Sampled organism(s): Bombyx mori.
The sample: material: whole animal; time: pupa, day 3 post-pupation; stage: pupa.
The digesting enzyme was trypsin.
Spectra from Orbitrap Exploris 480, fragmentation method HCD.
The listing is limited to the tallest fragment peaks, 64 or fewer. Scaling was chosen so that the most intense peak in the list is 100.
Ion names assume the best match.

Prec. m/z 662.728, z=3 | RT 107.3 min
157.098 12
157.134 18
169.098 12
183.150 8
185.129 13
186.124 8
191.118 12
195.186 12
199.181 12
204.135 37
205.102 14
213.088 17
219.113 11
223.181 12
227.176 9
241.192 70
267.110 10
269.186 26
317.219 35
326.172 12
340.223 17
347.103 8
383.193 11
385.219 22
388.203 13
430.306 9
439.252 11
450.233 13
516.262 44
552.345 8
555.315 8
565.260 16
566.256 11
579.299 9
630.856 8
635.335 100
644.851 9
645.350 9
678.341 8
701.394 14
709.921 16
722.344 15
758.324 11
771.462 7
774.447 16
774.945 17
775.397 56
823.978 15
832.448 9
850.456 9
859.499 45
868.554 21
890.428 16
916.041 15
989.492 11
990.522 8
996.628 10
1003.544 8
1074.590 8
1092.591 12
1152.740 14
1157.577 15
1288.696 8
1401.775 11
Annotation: y2 at 204.135, y3 at 317.219, y4 at 430.306, y8 at 868.554, y11 at 1152.740, y13++ at 709.921, y14++ at 774.447, y15++ at 823.978, y16++ at 859.499, y17++ at 916.041, b2 at 269.186, b3 at 340.223, b9 at 990.522, y2-H2O at 186.124, a2 at 241.192, int PDI at 326.172, int PDILI at 552.345, y14++ 13C at 774.945
Putative IDs: {"[Acetyl]-LLAVEHEGVKPDILILGK": "75%"}
Observed mass: 1985.162 Da